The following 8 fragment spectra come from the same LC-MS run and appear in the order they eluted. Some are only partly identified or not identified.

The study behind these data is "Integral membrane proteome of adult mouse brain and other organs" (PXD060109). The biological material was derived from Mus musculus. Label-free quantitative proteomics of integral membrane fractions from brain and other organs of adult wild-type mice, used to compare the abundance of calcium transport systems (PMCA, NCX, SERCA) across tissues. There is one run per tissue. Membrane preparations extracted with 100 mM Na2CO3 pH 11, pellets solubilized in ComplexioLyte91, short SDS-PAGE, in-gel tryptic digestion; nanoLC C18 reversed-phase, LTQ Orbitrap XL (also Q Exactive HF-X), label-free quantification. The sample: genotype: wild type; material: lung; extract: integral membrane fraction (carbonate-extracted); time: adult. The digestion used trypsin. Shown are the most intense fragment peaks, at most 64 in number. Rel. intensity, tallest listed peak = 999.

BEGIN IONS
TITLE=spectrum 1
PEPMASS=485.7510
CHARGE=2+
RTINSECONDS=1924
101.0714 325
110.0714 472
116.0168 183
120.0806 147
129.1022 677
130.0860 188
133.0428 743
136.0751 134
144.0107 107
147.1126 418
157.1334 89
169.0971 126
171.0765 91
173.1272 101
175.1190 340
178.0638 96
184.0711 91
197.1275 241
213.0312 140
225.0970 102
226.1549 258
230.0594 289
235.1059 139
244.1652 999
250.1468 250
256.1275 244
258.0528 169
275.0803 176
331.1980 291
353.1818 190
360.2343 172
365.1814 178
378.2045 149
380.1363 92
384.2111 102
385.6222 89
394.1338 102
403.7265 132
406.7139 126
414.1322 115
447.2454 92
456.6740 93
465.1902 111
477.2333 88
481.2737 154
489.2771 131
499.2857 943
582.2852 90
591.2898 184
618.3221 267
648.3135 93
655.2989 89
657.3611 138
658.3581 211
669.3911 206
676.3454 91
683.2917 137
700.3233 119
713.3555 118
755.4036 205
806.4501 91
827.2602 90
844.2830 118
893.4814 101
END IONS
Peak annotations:
- 101.0714: immonium Q
- 175.1190: y1+
- 197.1275: a2+
- 353.1818: b3+
- 360.2343: y3+
- 365.1814: y6-NH3++
- 477.2333: precursor-NH3++
- 489.2771: y4+
- 618.3221: y5+
Peptide: (pyro)-QLQEEGKR
Match probability: 90%
Close rivals: none found
Matched intensity: 15%
Protein: Copper-transporting ATPase 1 (Atp7a, Q64430)
Protein positions: 1279-1286
Probable co-eluting peptide: C(cam)NC(cam)QSHGIPASPK (3+, m/z 485.89): y1+ 147.1126, y2+ 244.1652, b2+ 275.0803, y3+ 331.1980, y5+ 499.2857, y7+ 669.3911, y8+ 806.4501, b7+ 844.2830, y9+ 893.4814

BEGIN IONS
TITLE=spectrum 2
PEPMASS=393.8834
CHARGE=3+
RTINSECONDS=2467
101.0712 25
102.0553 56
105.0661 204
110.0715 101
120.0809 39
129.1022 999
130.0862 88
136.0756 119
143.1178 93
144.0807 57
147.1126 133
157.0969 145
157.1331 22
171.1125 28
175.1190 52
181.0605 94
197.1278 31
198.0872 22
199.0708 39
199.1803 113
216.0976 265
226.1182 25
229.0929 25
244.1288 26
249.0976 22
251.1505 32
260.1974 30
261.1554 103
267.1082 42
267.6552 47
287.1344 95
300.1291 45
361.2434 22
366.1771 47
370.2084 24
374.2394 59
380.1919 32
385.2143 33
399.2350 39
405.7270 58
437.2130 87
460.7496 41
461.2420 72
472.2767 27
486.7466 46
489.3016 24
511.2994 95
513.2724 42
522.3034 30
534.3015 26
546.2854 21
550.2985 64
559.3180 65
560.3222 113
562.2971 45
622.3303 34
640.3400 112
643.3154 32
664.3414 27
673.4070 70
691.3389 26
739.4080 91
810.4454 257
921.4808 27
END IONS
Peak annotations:
- 101.0712: immonium Q
- 102.0553: immonium E
- 129.1022: y1-H2O+
- 130.0862: y1-NH3+
- 136.0756: immonium Y
- 147.1126: y1+
- 260.1974: y2+
- 361.2434: y3+
- 399.2350: b3+
- 472.2767: y4-NH3+
- 489.3016: y4+
- 534.3015: a4+
- 562.2971: b4+
- 691.3389: b5+
Peptide: IREYEQTLK
Match probability: 90%
Close rivals: none found
Matched intensity: 33%
Protein: Homeobox protein cut-like 1 (Cux1, P53564)
Protein positions: 146-154
Probable co-eluting peptide: GVSQAVEHINK (3+, m/z 394.55): b2+ 157.0969, b3+ 244.1288, y2+ 261.1554, y3+ 374.2394, y4+ 511.2994, y5+ 640.3400, y6+ 739.4080, y7+ 810.4454, b9+ 921.4808

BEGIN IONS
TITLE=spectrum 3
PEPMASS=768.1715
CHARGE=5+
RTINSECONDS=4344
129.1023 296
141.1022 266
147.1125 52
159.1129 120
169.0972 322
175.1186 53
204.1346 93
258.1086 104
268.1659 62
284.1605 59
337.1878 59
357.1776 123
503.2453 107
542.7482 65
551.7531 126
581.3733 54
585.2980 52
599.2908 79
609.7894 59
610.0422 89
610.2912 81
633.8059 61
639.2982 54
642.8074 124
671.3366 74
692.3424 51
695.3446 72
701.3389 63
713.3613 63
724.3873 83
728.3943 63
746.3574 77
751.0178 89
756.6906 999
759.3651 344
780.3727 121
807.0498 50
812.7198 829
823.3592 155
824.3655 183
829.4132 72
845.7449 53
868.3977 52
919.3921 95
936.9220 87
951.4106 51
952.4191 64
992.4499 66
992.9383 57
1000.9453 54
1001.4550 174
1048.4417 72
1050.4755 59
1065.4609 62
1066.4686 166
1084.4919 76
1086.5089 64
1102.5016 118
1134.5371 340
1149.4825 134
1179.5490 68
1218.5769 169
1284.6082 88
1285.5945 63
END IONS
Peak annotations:
- 129.1023: y1-H2O+
- 141.1022: int. PA-CO
- 147.1125: y1+
- 169.0972: int. PA
- 204.1346: y2+
- 268.1659: int. VPA
- 284.1605: int. SVP
- 337.1878: int. PAPA
- 357.1776: int. TPAS
- 503.2453: b5+
- 542.7482: b12-H2O++
- 551.7531: b12++
- 599.2908: b13-H2O++
- 639.2982: y11++
- 642.8074: b14-H2O++
- 671.3366: b7+
- 692.3424: b15-H2O++
- 701.3389: b15++
- 746.3574: y13++
- 756.6906: y20+++
- 759.3651: y7+
- 780.3727: y21+++
- 812.7198: y22+++
- 829.4132: b9+
- 845.7449: y23+++
- 868.3977: y15++
- 919.3921: y8+
- 936.9220: y16++
- 992.4499: y17-NH3++
- 1000.9453: y17++
- 1001.4550: b11+
- 1048.4417: y9+
- 1050.4755: y18++
- 1084.4919: b12-H2O+
- 1102.5016: b12+
- 1134.5371: y20++
- 1149.4825: y10+
- 1218.5769: y22++
- 1284.6082: b14-H2O+
- 1285.5945: b14-NH3+
Peptide: TKGDTPASAGDTLSVPAPAVQHEDTIKTEC(cam)PNTNEGK
Match probability: 99%
Close rivals: none found
Matched intensity: 76%
Protein: MICOS complex subunit MIC60 (Immt, E9PVS5)
Protein positions: 131-167

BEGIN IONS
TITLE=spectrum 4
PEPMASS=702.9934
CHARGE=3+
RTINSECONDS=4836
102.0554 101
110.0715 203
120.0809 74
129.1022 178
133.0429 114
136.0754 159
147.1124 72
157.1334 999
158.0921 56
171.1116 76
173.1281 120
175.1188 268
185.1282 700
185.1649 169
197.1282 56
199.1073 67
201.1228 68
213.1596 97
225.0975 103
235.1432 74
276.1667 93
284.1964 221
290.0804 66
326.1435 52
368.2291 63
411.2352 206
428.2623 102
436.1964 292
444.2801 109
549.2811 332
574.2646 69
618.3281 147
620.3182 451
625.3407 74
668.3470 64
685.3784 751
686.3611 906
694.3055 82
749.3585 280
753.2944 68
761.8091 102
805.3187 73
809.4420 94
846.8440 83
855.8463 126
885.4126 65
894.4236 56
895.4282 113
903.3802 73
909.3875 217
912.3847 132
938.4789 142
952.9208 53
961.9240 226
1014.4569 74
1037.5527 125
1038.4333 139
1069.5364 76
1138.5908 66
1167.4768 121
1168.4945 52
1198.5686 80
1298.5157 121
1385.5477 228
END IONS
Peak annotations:
- 102.0554: immonium E
- 110.0715: immonium H
- 133.0429: immonium C(cam)
- 157.1334: a2+
- 158.0921: y1-NH3+
- 175.1188: y1+
- 185.1282: b2+
- 185.1649: int. IV-CO
- 213.1596: int. IV
- 225.0975: int. SH
- 276.1667: y2+
- 284.1964: b3+
- 290.0804: int. EC(cam)
- 326.1435: int. TSH
- 436.1964: y3+
- 549.2811: y4+
- 620.3182: y5+
- 749.3585: y6+
- 753.2944: y12-NH3++
- 761.8091: y12++
- 805.3187: y13++
- 846.8440: y14-H2O++
- 855.8463: y14++
- 903.3802: y15-H2O++
- 909.3875: y7+
- 912.3847: y15++
- 952.9208: y16-H2O++
- 961.9240: y16++
- 1038.4333: y8+
- 1069.5364: b10+
- 1167.4768: y9+
- 1198.5686: b11+
- 1298.5157: y10+
- 1385.5477: y11+
Peptide: AIVITSHSMEEC(cam)EALC(cam)TR
Match probability: 99%
Close rivals: none found
Matched intensity: 60%
Protein: Phospholipid-transporting ATPase ABCA3 (Abca3, Q8R420)
Protein positions: 1566-1583
Probable co-eluting peptide: GNPTVEVDLYTAK (2+, m/z 703.86): y1+ 147.1124, y7+ 809.4420, y8+ 938.4789, y9+ 1037.5527, y10+ 1138.5908

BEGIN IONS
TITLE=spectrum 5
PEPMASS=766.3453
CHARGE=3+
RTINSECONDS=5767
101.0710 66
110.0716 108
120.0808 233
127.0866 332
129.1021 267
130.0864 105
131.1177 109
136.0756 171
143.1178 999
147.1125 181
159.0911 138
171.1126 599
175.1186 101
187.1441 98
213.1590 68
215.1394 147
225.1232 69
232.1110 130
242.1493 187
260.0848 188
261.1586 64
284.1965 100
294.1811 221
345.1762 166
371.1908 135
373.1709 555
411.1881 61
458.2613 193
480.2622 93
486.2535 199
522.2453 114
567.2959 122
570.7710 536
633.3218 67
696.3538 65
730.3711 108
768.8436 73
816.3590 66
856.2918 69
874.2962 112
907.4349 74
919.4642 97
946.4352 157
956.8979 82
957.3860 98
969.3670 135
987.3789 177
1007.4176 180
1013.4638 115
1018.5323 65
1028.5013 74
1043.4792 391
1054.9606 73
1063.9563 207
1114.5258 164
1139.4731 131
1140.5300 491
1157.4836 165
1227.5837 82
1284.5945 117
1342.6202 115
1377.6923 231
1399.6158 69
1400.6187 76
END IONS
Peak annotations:
- 110.0716: immonium H
- 120.0808: immonium F
- 129.1021: y1-H2O+
- 130.0864: y1-NH3+
- 136.0756: immonium Y
- 143.1178: a2+
- 147.1125: y1+
- 159.0911: immonium W
- 171.1126: b2+
- 187.1441: int. LT-CO
- 213.1590: int. VL
- 215.1394: int. LT
- 284.1965: b3+
- 294.1811: y2+
- 411.1881: int. PPSE
- 480.2622: y3+
- 522.2453: y8++
- 567.2959: y4+
- 570.7710: y9++
- 768.8436: y13++
- 946.4352: y7+
- 956.8979: y16++
- 1007.4176: y17++
- 1043.4792: y8+
- 1054.9606: y18-H2O++
- 1063.9563: y18++
- 1139.4731: b11-H2O+
- 1140.5300: y9+
- 1157.4836: b11+
- 1227.5837: y10+
- 1284.5945: y11+
- 1399.6158: y12+
- 1400.6187: y12+ 13C
Peptide: AVLTC(cam)SEHDGSPPSEYSWFK
Match probability: 99%
Close rivals: none found
Matched intensity: 61%
Protein: Junctional adhesion molecule A (F11r, O88792)
Protein positions: 148-167

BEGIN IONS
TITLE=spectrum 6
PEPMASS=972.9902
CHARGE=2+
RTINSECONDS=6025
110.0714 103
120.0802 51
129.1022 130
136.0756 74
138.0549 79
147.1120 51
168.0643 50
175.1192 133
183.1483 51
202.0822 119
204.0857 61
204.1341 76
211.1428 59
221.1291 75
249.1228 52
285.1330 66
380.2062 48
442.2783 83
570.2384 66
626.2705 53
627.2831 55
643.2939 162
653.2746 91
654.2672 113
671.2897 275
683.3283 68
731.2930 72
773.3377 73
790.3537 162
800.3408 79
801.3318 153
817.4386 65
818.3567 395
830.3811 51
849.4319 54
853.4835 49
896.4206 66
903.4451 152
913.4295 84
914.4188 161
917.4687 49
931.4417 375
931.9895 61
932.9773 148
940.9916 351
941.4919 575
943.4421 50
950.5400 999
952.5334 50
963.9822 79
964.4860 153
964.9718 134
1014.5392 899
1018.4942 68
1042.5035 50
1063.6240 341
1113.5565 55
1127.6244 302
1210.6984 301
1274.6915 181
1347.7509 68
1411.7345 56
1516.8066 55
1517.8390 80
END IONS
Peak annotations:
- 110.0714: immonium H
- 120.0802: immonium F
- 175.1192: y1+
- 183.1483: int. LP-CO
- 211.1428: int. LP
- 221.1291: a2+
- 249.1228: b2+
- 285.1330: int. HF
- 442.2783: y4+
- 643.2939: a6+
- 653.2746: b6-H2O+
- 654.2672: b6-NH3+
- 671.2897: b6+
- 800.3408: b7-H2O+
- 801.3318: b7-NH3+
- 818.3567: b7+
- 853.4835: y9-CH4SO+
- 903.4451: a8+
- 913.4295: b8-H2O+
- 914.4188: b8-NH3+
- 931.4417: b8+
- 940.9916: precursor-CH4SO++
- 941.4919: precursor-CH4SO++ 13C
- 950.5400: y10-CH4SO+
- 963.9822: precursor-H2O++
- 964.4860: precursor-NH3++
- 1014.5392: y10+
- 1063.6240: y11-CH4SO+
- 1127.6244: y11+
- 1210.6984: y12-CH4SO+
- 1274.6915: y12+
- 1347.7509: y13-CH4SO+
Peptide: TFGNNHFLPGASLM(ox)GPLR
Match probability: 90%
Close rivals: none found
Matched intensity: 75%
Protein: UDP-glucuronosyltransferase 1A6 (Ugt1a6, Q64435)
Protein positions: 93-110

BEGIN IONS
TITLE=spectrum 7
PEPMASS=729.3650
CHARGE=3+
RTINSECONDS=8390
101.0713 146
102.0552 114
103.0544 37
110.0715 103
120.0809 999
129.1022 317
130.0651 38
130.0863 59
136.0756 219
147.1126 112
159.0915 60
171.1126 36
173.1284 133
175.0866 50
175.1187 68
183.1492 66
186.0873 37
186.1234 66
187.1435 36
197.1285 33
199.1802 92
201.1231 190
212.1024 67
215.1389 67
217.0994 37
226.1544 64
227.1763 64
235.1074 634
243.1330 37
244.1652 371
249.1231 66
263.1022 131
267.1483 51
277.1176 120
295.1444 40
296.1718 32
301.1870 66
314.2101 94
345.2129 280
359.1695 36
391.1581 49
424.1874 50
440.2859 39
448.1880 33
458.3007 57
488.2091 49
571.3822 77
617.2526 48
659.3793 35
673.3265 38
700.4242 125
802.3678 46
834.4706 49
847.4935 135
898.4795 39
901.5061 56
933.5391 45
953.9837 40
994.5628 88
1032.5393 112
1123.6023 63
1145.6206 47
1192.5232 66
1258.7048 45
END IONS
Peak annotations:
- 101.0713: immonium Q
- 102.0552: immonium E
- 120.0809: immonium F
- 129.1022: y1-H2O+
- 130.0863: y1-NH3+
- 147.1126: y1+
- 186.0873: int. QG
- 186.1234: int. GK
- 187.1435: int. LT-CO
- 197.1285: int. LT-H2O
- 199.1802: int. IL-CO
- 212.1024: int. PN
- 215.1389: int. LT
- 226.1544: y2-H2O+
- 227.1763: int. IL
- 235.1074: a2+
- 243.1330: int. EI
- 244.1652: y2+
- 249.1231: int. FE-CO
- 263.1022: b2+
- 267.1483: int. FF-CO
- 277.1176: int. FE
- 295.1444: int. FF
- 345.2129: y3+
- 359.1695: int. PNF
- 391.1581: b3+
- 424.1874: int. EFF
- 440.2859: y4-H2O+
- 448.1880: b4+
- 458.3007: y4+
- 571.3822: y5+
- 617.2526: int. PNFEE
- 673.3265: b6+
- 700.4242: y6+
- 847.4935: y7+
- 898.4795: y15++
- 953.9837: y16-NH3++
- 994.5628: y8+
- 1123.6023: y9+
- 1192.5232: b10+
Peptide: DFQGKPNFEEFFEILTPK
Match probability: 99%
Close rivals: none found
Matched intensity: 74%
Protein: Guanylate cyclase soluble subunit alpha-1 (Gucy1a1, Q9ERL9)
Protein positions: 313-330

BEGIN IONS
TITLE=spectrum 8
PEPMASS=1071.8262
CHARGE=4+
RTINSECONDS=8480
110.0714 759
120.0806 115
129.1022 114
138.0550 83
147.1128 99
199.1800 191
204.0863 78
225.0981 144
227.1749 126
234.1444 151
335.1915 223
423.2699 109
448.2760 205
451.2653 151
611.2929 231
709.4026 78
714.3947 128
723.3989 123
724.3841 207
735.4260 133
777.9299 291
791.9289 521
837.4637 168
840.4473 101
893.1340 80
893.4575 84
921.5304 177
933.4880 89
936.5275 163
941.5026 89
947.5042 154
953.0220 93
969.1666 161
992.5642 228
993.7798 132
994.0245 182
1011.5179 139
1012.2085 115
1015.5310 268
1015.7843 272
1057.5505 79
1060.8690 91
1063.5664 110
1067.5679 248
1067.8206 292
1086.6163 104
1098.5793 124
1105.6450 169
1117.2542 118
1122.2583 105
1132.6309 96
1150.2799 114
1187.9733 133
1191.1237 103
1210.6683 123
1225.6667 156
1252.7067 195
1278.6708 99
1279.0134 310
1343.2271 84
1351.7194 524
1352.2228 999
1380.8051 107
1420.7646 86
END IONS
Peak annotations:
- 110.0714: immonium H
- 120.0806: immonium F
- 129.1022: y1-H2O+
- 147.1128: y1+
- 199.1800: a2+
- 225.0981: int. SH
- 227.1749: b2+
- 234.1444: y2+
- 335.1915: y3+
- 423.2699: a4+
- 448.2760: y4+
- 451.2653: b4+
- 611.2929: b5+
- 714.3947: b13-H2O++
- 723.3989: b13++
- 724.3841: b6+
- 735.4260: y7+
- 791.9289: b14++
- 837.4637: b7+
- 840.4473: b15++
- 921.5304: y9+
- 933.4880: b17++
- 936.5275: b8+
- 992.5642: y10+
- 1011.5179: b28+++
- 1057.5505: b19++
- 1067.5679: precursor-NH3++++
- 1067.8206: precursor-NH3++++ 13C
- 1105.6450: y11+
- 1191.1237: b22++
- 1252.7067: y12+
- 1278.6708: y36+++
- 1279.0134: y36+++ 13C
- 1351.7194: y26++
- 1352.2228: y26++ 13C
- 1380.8051: y13+
Peptide: LLSHC(cam)LLVTLASHHPADFTPAVHASLDKFLASVSTVLTSK
Match probability: 50%
Close rivals: LLSHC(cam)LLVTLASHHPADFTPAVHASLDKFIASVSTVLTSK 50%
Leucine and isoleucine cannot be told apart here.